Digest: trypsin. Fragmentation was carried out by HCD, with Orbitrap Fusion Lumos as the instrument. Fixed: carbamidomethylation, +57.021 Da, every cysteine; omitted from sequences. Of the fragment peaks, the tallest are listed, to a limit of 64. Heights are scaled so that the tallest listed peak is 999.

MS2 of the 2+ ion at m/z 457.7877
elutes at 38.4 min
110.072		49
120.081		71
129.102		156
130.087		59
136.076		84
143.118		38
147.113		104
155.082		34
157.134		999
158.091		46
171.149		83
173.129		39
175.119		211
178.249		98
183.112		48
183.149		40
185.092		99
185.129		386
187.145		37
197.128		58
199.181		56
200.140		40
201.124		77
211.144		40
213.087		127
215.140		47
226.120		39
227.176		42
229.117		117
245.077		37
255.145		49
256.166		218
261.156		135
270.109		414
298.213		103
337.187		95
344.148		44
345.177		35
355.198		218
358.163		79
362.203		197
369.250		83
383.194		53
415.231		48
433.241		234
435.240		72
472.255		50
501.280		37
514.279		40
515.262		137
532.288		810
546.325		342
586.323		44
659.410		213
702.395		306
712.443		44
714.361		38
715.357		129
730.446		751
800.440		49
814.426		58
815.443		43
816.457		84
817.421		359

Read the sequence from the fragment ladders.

With a charge of 2+, the precursor at m/z 457.7877 amounts to 913.561 Da as a neutral molecule.

The y-ion series, read from the C-terminus, with a start of 19.018 (water plus a proton):
y1 147.113: +128.095 = K
y2 261.156: +114.043 = N
y3 362.203: +101.047 = T
y4 433.241: +71.038 = A
y5 546.325: +113.084 = L/I
y6 659.410: +113.085 = L/I
y7 730.446: +71.036 = A
From the final y ion to the whole peptide (MH+): 184.12 = a gap, perhaps A + L/I

Here is the b series, read from the N-terminus and starting from a proton (1.007):
b2 185.129: +184.122 = a gap, perhaps A + L/I
b3 256.166: +71.037 = A
b4 369.250: +113.084 = L/I

These singly charged ions give only part of the sequence: [gap 184.122]ALLATNK. Mass does not tell L from I, so L stands for either.

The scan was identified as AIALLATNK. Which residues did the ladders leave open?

184.122 Da is AI, whose residues add up to 184.121.
Peptide mass: 913.560 Da (calculated).

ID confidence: 99%
Interpreted peaks: 129.10: y1-H2O; 130.09: y1-NH3; 147.11: y1; 157.13: a2; 185.13: b2; 199.18: internal-LL-CO; 227.18: internal-LL; 256.17: b3; 261.16: y2; 298.21: internal-IAL; 345.18: y3-NH3; 362.20: y3; 369.25: b4; 415.23: y4-H2O; 433.24: y4; 546.33: y5; 659.41: y6; 712.44: y7-H2O; 730.45: y7